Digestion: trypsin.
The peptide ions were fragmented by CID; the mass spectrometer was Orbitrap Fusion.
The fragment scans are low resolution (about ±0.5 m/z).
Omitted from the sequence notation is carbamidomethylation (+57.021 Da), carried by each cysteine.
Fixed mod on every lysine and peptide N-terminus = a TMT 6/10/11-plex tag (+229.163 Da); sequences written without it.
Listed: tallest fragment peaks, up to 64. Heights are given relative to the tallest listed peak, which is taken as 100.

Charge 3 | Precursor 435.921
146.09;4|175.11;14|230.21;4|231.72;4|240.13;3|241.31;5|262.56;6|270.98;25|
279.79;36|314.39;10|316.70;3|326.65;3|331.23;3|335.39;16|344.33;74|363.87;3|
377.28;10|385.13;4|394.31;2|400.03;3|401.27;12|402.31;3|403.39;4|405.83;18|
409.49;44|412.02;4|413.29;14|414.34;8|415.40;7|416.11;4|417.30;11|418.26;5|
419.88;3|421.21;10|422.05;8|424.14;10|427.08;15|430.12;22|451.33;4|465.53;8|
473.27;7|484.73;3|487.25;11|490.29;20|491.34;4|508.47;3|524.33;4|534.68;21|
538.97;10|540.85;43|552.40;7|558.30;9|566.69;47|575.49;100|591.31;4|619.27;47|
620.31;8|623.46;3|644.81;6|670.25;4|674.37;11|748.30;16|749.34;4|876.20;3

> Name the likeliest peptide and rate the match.
FIEEQVRR, secure

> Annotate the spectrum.
175.11 y1
279.79 y4 2+
331.23 y2
344.33 y5 2+
377.28 b1
413.29 y3-NH3
490.29 b2
491.34 b2 M+1
558.30 y4
566.69 b7 2+
591.31 a3
619.27 b3
620.31 b3 M+1
748.30 b4
749.34 b4 M+1